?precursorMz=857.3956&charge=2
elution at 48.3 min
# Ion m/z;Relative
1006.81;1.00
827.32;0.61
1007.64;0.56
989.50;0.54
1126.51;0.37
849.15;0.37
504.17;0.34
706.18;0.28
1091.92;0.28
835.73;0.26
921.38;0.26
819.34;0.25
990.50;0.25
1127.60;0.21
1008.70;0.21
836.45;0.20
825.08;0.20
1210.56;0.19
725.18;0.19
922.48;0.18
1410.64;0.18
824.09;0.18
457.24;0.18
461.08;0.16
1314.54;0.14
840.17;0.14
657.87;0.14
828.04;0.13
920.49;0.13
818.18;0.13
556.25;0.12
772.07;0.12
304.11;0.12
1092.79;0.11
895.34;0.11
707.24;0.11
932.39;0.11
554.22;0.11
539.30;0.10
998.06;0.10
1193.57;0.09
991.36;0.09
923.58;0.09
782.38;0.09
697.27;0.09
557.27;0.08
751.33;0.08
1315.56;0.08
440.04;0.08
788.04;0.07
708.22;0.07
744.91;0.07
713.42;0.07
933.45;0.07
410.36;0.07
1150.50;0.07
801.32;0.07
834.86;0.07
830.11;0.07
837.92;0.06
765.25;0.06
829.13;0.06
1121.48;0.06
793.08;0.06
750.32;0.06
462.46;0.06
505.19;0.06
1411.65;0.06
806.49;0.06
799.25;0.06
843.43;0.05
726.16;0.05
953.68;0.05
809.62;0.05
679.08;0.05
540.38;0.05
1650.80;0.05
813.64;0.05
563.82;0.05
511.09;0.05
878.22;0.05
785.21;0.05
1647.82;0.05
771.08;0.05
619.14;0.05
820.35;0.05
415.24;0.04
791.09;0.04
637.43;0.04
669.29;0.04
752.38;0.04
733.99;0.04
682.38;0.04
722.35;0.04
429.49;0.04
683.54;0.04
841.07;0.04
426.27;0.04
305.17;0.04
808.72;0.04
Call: [+43.0058]-QVEGMHGLISDAEER - likely
Neutral mass: 1712.777 Da
Fragment ions: 304.11: y2 | 410.36: y7²⁺ | 415.24: y3-H2O | 440.04: b4-NH3 | 457.24: b4 | 504.17: y4 | 505.19: y4 M+1 | 563.82: y10²⁺ | 619.14: y5 | 657.87: y12²⁺ | 697.27: a6 | 706.18: y6 | 722.35: y13²⁺ | 725.18: b6 | 726.16: b6 M+1 | 765.25: b7-NH3 | 772.07: y14²⁺ | 782.38: b7 | 801.32: y7-H2O | 819.34: y7 | 820.35: y7 M+1 | 878.22: b8-NH3 | 895.34: b8 | 932.39: y8 | 933.45: y8 M+1 | 989.50: y9 | 1126.51: y10 | 1127.60: y10 M+1 | 1193.57: b11-NH3 | 1210.56: b11 | 1314.54: y12 | 1315.56: y12 M+1 | 1410.64: b13 | 1411.65: b13 M+1

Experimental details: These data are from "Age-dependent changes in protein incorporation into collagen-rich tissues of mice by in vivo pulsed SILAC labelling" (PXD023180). The sample was obtained from Mus musculus. The peptides come from proteins digested with trypsin. The data were collected using CID fragmentation. Expect fragment mass errors of up to 0.5 m/z.